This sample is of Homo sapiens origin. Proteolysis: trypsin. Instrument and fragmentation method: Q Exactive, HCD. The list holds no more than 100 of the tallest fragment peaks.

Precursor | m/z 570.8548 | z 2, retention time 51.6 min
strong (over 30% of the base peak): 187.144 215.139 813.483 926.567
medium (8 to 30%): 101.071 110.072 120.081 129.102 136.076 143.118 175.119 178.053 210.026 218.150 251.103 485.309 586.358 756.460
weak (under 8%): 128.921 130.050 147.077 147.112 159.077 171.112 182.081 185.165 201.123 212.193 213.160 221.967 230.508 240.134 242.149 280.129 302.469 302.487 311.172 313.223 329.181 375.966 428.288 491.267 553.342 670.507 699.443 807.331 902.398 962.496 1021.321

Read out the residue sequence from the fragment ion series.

From precursor m/z 570.8548 and charge 2+, the neutral mass comes to 1139.695 Da.

From a start of water plus a proton (19.018), the y ions read from the C-terminal end:
y1 147.112: +128.094 = K
y2 218.150: +71.038 = A
y4 428.288: +210.138 = a gap that fits L/I + P (order open)
y5 485.309: +57.021 = G
y6 586.358: +101.049 = T
y7 699.443: +113.085 = L/I
y8 756.460: +57.017 = G
y9 813.483: +57.023 = G
y10 926.567: +113.084 = L/I
Gap from the last y ion to MH+: 214.14 = a gap that fits L/I + T (order open)

Together the steps give <gap 214.14>LGGLTG<gap 210.138>AK, with each open stretch written as its mass. Leu and Ile weigh the same, so both are written L.

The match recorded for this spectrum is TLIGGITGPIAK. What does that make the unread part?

214.14: TL, 214.132 by calculation
210.138: PI, 210.137 by calculation
Whole peptide: calculated 1139.691 Da, measured 1139.695.

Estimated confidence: very strong
Peaks accounted for: 129.10: y(1)-H2O, 143.12: int. IG-CO, 147.11: y(1), 159.08: int. TG, 171.11: int. IG, 187.14: a(2), 201.12: y(2)-NH3, 215.14: b(2), 218.15: y(2), 313.22: y(3)-H2O, 329.18: int. GGIT, 428.29: y(4), 485.31: y(5), 586.36: y(6), 699.44: y(7), 756.46: y(8), 813.48: y(9), 926.57: y(10)